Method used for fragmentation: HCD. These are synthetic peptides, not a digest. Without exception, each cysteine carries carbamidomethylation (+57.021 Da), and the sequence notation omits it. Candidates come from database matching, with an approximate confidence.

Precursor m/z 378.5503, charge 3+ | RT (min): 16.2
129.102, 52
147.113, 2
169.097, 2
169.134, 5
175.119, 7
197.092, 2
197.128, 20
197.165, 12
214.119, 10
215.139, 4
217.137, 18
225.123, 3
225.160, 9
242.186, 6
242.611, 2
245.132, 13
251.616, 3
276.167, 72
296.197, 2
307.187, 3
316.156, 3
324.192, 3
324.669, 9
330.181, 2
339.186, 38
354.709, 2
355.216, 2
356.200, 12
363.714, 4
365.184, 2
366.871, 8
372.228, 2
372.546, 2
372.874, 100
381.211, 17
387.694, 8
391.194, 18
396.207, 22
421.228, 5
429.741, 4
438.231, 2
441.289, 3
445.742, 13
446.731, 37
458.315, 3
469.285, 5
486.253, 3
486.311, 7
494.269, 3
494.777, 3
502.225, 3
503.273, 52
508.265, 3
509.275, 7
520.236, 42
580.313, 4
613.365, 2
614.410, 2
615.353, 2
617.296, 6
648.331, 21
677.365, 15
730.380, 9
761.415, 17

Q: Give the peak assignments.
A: 175.119 is y1 +R, 276.167 is y2 +T, 391.194 is y3 +D, 520.236 is y4 +E, 648.331 is y5 +K, 324.669 is y5^2+, 761.415 is y6 +L, 381.211 is y6^2+, 446.731 is y7^2+ +M, 503.273 is y8^2+ +L, 242.186 is b2 +KL, 486.311 is b4 +ML, 614.410 is b5 +K, 372.228 is b6^2+ +E, 429.741 is b7^2+ +D, 502.225 is y4-18, 251.616 is y4-18^2+, 316.156 is y5-17^2+, 494.269 is y8-18^2+, 225.160 is b2-17, 355.216 is b3-18, 356.200 is b3-17, 469.285 is b4-17, 363.714 is b6-17^2+, 421.228 is b7-17^2+, 458.315 is a4, 372.546 is precursor-18^3+, 372.874 is precursor-17^3+, 217.137 is internal LM-28, 245.132 is internal LM, 486.253 is internal LKED

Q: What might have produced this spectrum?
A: KLMLKEDTR
Probability correct: 0.99

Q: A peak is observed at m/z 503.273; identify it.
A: The ion y8^2+ accounts for m/z 503.273: the last 8 residues (LMLKEDTR), charge 2+.

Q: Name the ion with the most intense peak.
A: The signal at m/z 372.874 corresponds to precursor-17^3+, namely the whole peptide after loss of ammonia.

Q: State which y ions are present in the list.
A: y1, y2, y3, y4, y5, y6, y7 and y8.